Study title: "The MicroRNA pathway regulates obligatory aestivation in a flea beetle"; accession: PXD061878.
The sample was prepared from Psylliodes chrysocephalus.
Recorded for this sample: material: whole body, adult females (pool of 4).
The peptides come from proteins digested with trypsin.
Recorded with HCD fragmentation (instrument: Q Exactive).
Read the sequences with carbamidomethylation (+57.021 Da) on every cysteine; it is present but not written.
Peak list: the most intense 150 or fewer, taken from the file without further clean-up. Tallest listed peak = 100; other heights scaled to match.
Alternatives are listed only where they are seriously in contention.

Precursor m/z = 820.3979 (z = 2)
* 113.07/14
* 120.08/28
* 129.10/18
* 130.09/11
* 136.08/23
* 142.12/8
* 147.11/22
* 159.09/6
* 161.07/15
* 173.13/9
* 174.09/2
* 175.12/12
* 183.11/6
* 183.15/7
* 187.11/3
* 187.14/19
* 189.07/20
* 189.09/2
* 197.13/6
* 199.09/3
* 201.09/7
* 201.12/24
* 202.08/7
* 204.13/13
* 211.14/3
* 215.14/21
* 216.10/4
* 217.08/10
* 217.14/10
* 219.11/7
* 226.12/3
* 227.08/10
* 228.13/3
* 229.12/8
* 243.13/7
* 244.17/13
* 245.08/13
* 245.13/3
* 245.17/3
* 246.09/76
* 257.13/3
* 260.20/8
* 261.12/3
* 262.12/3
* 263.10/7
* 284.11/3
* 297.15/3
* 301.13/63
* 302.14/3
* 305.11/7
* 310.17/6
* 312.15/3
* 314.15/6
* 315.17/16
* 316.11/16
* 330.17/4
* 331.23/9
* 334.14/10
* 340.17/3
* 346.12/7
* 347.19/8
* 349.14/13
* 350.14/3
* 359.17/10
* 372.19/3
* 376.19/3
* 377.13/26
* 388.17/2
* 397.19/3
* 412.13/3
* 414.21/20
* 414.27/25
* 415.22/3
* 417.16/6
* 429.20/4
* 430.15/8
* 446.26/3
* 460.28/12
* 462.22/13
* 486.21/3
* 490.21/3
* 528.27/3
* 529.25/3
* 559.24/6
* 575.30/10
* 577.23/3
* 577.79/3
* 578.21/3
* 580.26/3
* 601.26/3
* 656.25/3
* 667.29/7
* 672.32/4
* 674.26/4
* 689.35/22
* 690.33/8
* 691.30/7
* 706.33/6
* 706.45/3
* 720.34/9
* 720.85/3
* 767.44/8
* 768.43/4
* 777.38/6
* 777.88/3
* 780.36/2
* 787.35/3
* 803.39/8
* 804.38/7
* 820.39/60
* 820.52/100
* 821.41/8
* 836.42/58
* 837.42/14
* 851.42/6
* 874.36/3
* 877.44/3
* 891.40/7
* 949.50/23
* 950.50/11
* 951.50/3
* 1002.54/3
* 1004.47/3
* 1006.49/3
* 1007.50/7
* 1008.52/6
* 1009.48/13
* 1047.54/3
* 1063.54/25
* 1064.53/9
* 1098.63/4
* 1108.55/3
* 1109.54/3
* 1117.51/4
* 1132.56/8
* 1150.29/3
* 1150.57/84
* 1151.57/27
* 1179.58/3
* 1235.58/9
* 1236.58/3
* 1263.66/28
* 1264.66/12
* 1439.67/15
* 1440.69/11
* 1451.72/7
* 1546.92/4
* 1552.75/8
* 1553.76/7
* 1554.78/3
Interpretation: GMGMISNIFNDEAIK, probability 0.99
Formula: C70H114N18O23S2; Backbone bonds with an ion: 13 of 14; Protein match: Amidophosphoribosyltransferase (PSYICH_LOCUS7445, A0A9P0G812); Protein positions: 99-113; Observed mass: 1638.781 Da
Peaks accounted for:
120.08: F immonium
129.10: y1-H2O
130.09: y1-NH3
147.11: y1
161.07: a2
173.13: int. IS-CO
174.09: int. SN-CO
183.11: int. IS-H2O
189.07: b2
201.09: int. EA
201.12: int. IS
202.08: int. SN
217.08: int. DE-CO
217.14: int. MI-CO
228.13: int. NI
245.08: int. DE
245.13: int. MI
246.09: b3
260.20: y2
262.12: int. FN
297.15: int. ISN-H2O
315.17: int. ISN
316.11: int. DEA
331.23: y3
349.14: a4
350.14: a4 isotope
377.13: b4
429.20: int. DEAI
430.15: int. NDEA
460.28: y4
462.22: a5
490.21: b5
559.24: b6-H2O
575.30: y5
672.32: y6-NH3
674.26: b7-NH3
689.35: y6
691.30: b7
787.35: b8-NH3
804.38: b8
820.39: parent++
836.42: y7
837.42: y7 isotope
949.50: y8
950.50: y8 isotope
951.50: y8 2nd isotope
1063.54: y9
1132.56: y10-H2O
1150.57: y10
1151.57: y10 isotope
1263.66: y11
1264.66: y11 isotope
1451.72: y13